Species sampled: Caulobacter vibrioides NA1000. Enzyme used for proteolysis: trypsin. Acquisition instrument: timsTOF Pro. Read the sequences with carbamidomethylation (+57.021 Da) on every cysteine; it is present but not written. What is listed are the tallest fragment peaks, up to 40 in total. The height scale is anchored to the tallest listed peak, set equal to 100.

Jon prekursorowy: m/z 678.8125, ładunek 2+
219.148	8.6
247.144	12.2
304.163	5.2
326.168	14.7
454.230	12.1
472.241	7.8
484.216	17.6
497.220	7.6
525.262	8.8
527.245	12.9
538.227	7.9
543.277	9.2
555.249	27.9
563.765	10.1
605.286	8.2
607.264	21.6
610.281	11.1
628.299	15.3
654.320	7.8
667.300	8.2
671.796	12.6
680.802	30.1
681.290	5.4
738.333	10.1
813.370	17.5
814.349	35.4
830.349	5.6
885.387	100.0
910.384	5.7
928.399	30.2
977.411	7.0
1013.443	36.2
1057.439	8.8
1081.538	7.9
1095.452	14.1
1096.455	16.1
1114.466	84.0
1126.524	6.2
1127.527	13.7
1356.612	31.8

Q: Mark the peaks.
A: y8 = 885.387; y9 = 1013.443; y7 = 814.349; prec = 1356.612; y5 = 555.249; y4 = 484.216; b3-H2O = 326.168; b4-H2O = 454.230; y10++ = 563.765; b5 = 543.277; b5-H2O = 525.262; b11++ = 605.286; y5-NH3 = 538.227; b4 = 472.241; y6 = 654.320; b9-NH3++ = 497.220; y10 = 1126.524

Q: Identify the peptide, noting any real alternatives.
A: ETLQACVAHAQE
Estimated confidence: 99%

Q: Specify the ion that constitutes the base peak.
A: m/z 885.387 represents y8, namely the last 8 residues (ACVAHAQE), charge 1+.

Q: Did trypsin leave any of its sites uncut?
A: None were missed.

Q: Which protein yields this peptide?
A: PTS system, IIA component (CCNA_00240, A0A0H3C6B5), residues 107 to 118.